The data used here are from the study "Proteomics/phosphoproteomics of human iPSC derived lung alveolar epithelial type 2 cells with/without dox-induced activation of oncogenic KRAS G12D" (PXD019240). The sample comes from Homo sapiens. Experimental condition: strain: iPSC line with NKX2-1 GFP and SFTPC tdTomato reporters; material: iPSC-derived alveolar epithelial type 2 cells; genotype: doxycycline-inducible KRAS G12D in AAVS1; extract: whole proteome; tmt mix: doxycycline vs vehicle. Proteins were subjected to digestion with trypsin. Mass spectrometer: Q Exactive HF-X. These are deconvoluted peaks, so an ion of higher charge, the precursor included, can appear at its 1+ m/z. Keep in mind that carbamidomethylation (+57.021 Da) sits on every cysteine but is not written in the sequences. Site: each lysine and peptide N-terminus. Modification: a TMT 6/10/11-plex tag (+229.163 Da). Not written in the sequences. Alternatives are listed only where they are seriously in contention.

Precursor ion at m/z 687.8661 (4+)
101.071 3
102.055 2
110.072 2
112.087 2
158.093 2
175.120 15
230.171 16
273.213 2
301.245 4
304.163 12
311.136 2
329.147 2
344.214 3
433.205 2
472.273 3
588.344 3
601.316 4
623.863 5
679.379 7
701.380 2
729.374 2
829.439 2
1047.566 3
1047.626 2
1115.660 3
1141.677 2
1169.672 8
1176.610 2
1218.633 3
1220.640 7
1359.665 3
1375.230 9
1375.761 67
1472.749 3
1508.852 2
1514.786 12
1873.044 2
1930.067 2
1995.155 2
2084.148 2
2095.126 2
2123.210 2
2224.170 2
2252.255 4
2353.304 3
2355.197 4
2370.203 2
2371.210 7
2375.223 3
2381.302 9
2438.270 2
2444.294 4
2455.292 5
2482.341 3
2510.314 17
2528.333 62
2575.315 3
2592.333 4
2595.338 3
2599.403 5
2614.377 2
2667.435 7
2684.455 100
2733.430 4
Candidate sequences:
- NQEQM[Oxidation]KPLEEKQEEER	fairly confident
Chemical formula: C107[13C]12H197N28[15N]3O40S
Precursor error: -0.6 ppm
Explained intensity: 21%
Cleavages seen: 10 of 15
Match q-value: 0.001
Protein: 26S proteasome regulatory subunit 4 (PSMC1, P62191)
Location: 81-96
Organism: Homo sapiens
Precursor neutral mass: 2747.435 Da
Residues the ladder does not order: K6-E9, K11-E13
Peak identities: 230.171 -> tag ion, 175.120 -> y1, 304.163 -> y2, 2381.302 -> b14-CH4SO, 1169.672 -> b6-CH4SO, 2252.255 -> b13-CH4SO, 601.316 -> b3, 344.214 -> b1, 101.071 -> immonium Q, 1047.566 -> y6, 472.273 -> b2, 1873.044 -> y11, 433.205 -> y3, 1176.610 -> y7, 1508.852 -> b9-CH4SO, 701.380 -> a4, 1995.155 -> b11-CH4SO, 729.374 -> b4, 2123.210 -> b12-CH4SO, 102.055 -> immonium E, 2084.148 -> y13-CH4SO, 158.093 -> y1-NH3, 112.087 -> immonium R-NH3